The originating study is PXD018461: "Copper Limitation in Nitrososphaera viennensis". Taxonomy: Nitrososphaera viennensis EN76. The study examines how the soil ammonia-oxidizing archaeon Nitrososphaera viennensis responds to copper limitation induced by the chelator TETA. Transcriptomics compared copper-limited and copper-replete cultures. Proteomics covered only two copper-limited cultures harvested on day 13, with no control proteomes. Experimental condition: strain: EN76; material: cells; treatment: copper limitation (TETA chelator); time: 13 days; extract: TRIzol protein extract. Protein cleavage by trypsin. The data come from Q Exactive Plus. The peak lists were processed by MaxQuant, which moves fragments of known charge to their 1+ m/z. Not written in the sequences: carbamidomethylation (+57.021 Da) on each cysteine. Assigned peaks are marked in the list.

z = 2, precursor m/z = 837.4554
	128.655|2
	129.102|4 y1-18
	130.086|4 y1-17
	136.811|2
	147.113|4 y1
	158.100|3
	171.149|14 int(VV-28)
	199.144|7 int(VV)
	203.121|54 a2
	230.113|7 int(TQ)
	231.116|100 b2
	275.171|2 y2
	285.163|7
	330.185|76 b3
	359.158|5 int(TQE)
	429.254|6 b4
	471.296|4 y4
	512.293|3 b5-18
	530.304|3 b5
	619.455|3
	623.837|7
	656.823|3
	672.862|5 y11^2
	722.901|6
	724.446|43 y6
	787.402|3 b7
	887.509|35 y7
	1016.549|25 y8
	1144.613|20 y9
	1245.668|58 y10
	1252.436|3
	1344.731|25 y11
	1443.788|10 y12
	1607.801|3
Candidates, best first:
1. MVVVTQEYPRPVQK 99%
Mods: none
Molecular formula: C75H124N20O21S
Share of listed intensity explained: 93%
Cleavages seen: 10 of 13
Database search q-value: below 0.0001
Neutral mass: 1672.896 Da